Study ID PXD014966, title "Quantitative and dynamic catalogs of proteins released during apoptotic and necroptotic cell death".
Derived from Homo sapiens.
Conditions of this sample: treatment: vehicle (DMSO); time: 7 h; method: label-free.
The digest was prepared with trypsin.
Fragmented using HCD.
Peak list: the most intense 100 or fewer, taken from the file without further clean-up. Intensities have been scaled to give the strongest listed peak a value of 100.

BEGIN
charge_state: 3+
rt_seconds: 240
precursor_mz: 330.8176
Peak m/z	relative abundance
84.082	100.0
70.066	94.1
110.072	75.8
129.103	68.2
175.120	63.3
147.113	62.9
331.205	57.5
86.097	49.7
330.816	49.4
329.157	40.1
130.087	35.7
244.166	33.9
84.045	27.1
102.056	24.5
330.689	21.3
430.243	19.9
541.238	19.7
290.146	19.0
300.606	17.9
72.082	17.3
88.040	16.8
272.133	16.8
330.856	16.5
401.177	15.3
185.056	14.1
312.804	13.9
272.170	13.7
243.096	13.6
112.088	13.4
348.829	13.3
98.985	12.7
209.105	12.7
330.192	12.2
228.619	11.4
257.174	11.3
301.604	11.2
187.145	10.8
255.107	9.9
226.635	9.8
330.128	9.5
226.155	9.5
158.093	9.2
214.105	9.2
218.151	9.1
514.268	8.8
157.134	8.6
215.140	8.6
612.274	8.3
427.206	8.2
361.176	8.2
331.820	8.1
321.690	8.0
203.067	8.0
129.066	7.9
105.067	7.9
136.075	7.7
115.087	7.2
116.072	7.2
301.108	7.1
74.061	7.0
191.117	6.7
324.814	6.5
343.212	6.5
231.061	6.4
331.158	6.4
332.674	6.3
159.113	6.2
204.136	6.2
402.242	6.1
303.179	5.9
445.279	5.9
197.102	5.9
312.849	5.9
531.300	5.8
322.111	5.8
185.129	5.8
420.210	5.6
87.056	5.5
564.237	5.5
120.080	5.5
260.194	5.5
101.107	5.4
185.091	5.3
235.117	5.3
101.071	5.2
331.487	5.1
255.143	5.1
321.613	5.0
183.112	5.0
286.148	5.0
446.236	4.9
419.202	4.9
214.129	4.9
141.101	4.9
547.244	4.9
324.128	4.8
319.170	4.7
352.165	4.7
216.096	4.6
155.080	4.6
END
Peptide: DRYEHDR 90%
Formula: C40H59N15O15
Precursor mass error: -0.5 ppm
Backbone bonds with an ion: 4 of 6
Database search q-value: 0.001
Protein's organism: Homo sapiens
Neutral mass: 989.431 Da
Order not fixed by the main ion series: D1-R2, Y3-E4
Annotated peaks:
mz,ion
175.120,y(1)
290.146,y(2)
427.206,y(3)
214.105,y(3)++
272.133,b(2)
564.237,b(4)
158.093,y(1)-NH3
255.107,b(2)-NH3
88.040,a(1)
324.814,precursor-H2O+++
330.816,precursor+++
84.045,imm E-H2O
102.056,imm E
110.072,imm H
112.088,imm R-NH3
136.075,imm Y